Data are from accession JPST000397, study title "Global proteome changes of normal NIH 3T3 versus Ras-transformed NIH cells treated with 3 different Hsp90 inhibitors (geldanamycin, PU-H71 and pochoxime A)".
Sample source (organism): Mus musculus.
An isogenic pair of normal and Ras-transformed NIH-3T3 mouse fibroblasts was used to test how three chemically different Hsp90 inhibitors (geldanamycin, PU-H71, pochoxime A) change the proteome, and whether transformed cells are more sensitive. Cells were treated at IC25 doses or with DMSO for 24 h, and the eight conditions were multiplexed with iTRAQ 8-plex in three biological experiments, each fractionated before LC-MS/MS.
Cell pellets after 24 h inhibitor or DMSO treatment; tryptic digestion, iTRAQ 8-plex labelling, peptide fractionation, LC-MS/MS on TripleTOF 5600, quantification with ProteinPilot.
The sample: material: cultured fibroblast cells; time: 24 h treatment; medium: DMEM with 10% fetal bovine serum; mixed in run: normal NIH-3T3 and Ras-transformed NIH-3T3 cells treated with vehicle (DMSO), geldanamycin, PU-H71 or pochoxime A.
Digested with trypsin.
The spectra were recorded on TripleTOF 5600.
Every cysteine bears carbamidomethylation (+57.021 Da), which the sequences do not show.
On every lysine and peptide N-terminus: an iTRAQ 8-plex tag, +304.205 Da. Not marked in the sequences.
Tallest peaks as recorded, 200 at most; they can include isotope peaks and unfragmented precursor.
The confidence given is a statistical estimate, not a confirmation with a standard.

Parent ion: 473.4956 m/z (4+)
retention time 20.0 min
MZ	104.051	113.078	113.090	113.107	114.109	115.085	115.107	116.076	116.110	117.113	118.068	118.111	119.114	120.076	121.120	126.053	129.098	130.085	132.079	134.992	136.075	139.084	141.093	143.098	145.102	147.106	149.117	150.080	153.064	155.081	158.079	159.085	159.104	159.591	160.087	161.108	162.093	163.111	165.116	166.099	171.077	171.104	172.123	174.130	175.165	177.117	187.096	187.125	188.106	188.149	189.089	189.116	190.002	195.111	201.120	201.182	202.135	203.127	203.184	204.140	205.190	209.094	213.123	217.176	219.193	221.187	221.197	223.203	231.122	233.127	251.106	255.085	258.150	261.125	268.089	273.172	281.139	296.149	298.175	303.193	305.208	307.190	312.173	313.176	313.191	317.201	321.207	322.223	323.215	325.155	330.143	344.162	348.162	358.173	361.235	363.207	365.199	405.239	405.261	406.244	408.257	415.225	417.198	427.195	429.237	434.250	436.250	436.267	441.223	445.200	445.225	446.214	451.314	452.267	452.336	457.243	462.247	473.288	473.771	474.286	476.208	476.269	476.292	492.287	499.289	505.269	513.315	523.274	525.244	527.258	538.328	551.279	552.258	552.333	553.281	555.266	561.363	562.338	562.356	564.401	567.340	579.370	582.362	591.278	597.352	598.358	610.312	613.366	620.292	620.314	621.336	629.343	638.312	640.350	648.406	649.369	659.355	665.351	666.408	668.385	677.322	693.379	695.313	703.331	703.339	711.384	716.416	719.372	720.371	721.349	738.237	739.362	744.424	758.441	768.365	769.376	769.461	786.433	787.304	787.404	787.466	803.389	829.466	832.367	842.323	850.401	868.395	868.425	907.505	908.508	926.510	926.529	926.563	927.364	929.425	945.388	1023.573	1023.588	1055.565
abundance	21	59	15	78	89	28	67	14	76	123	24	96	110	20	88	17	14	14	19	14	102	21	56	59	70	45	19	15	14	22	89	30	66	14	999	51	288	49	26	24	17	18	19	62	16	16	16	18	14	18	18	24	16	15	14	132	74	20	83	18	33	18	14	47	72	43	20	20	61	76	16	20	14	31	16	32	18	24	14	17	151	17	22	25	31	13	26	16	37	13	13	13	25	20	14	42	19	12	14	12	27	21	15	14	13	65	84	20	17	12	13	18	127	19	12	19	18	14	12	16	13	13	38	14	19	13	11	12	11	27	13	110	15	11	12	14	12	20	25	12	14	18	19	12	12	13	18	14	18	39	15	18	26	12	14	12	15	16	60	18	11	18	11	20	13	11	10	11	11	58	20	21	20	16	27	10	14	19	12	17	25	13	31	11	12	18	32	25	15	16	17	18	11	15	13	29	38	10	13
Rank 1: MDSTEPPYSQK
Chance of being right: 0.99
Other contenders: none in contention
Formula: C68[13C]14H131N19[15N]2O27S | Calculated monoisotopic mass: 1889.9654 Da | Share of listed intensity explained: 26% | Bond coverage: 10 of 10 | From protein: Elongation factor 1-alpha 1 (Eef1a1, P10126) | Position in protein: 155-165
Fragment matches:
104.051  imm M
113.107  reporter
114.109  reporter
115.107  reporter
116.110  reporter
117.113  reporter
118.111  reporter
119.114  reporter
121.120  reporter
136.075  imm Y
305.208  intact tag
408.257  a1
436.250  b1
451.314  y1
523.274  a2
551.279  b2
561.363  y2-H2O
562.356  y2-NH3
579.370  y2
610.312  a3
620.292  b3-H2O
638.312  b3
648.406  y3-H2O
649.369  y3-NH3
666.408  y3
719.372  y10-H2O^2+
721.349  b4-H2O
739.362  b4
829.466  y4
850.401  b5-H2O
868.395  b5
908.508  y5-H2O
926.529  y5
1023.573  y6